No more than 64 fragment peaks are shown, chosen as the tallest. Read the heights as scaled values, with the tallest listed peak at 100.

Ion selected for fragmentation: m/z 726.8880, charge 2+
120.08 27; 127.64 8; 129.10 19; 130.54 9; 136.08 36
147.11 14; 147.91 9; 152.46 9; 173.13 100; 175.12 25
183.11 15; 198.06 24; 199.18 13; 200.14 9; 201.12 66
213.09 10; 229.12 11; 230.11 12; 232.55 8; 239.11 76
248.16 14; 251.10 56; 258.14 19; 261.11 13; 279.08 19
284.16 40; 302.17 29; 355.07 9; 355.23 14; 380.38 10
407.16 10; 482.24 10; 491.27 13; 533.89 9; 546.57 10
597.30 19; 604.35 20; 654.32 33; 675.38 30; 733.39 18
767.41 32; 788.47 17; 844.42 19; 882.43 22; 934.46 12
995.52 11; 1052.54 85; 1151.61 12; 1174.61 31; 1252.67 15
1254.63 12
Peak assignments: 173.13 (a2+), 1052.54 (y10+), 201.12 (b2+), 284.16 (b3-H2O+), 654.32 (y6+), 767.41 (y7+), 302.17 (b3+), 882.43 (y8+), 129.10 (y1-H2O+), 258.14 (int(TVG)), 597.30 (y5+), 1252.67 (y12+), 183.11 (b2-H2O+), 147.11 (y1+), 248.16 (y2+), 1151.61 (y11+), 229.12 (int(LD)), 995.52 (y9+), 482.24 (y4-H2O+)
Peptide call: SLTVGLDLGPHDTK 99%
Modified residues: none | Chemical formula: C63H105N17O22 | Theoretical neutral mass: 1451.7620 Da | Explained intensity: 49% | Backbone bonds with an ion: 10 of 13 | From protein: Golgi-specific brefeldin A-resistance guanine nucleotide exchange factor 1 (GBF1, Q92538) | Residues: 1375-1388 | Protein's organism: Homo sapiens | Observed mass: 1451.761 Da | Termini: one end was not made by the enzyme | Residues whose order the peaks leave open: S1-L2, P10-D12

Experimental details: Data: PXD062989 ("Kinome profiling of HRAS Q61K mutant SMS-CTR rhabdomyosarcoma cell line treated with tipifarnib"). The sample was prepared from Homo sapiens. Sample conditions: strain: SMS-CTR; material: rhabdomyosarcoma cell line; genotype: HRAS Q61K mutant; extract: multiplexed kinase inhibitor bead enrichment. enzyme=trypsin. Fragment spectra were generated by HCD and measured on Q Exactive HF.